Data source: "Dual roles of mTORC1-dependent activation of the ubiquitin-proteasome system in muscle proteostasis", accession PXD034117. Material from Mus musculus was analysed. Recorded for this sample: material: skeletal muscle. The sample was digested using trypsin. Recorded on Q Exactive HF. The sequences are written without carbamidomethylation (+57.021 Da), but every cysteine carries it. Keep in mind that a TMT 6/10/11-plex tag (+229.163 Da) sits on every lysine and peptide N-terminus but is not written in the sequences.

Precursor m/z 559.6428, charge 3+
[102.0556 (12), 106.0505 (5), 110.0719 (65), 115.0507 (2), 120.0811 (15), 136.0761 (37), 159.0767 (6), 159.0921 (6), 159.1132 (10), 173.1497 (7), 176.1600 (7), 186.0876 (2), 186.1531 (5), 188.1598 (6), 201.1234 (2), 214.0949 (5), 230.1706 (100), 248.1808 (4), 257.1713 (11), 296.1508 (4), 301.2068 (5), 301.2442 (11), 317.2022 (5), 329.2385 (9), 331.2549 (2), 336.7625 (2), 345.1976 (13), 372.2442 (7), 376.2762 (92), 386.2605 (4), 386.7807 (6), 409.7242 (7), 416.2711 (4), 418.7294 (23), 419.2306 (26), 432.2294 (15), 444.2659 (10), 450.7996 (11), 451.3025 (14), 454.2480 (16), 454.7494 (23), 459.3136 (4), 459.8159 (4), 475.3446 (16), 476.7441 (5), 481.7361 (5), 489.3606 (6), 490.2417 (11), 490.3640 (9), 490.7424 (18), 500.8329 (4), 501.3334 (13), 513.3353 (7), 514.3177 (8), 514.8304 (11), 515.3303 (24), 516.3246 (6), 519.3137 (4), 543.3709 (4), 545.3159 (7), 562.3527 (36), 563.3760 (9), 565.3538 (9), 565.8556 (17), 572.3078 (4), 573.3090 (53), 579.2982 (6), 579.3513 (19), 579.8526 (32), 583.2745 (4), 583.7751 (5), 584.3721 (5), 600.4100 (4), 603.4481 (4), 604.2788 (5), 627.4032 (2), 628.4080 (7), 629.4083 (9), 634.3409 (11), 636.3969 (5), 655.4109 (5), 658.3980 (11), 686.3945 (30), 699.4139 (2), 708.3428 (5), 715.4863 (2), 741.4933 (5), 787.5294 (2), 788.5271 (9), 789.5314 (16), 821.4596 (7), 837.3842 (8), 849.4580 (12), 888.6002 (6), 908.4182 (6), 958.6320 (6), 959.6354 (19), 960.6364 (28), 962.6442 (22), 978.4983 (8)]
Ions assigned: y1 at 376.28; y2 at 562.35; y3 at 699.41; b1 at 345.20; b2 at 444.27; b3 at 573.31; b4 at 686.39; b5 at 849.46; b6 at 978.50; a1 at 317.20; a2 at 416.27; a3 at 545.32; a4 at 658.40; a5 at 821.46; immonium E at 102.06; immonium H at 110.07; immonium Y at 136.08; immonium W at 159.09; cleaved tag at 230.17
Leading candidate: DVELYEHWK
Confidence in the match: 0.99
Could also be: none close
Mods: only the fixed ones
Elemental formula: C73[13C]8H119N15[15N]2O21
Intensity explained: 41%
Backbone bonds with an ion: 8 of 8
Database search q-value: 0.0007
Measured neutral mass: 1675.907 Da
Order not shown by the fragments: none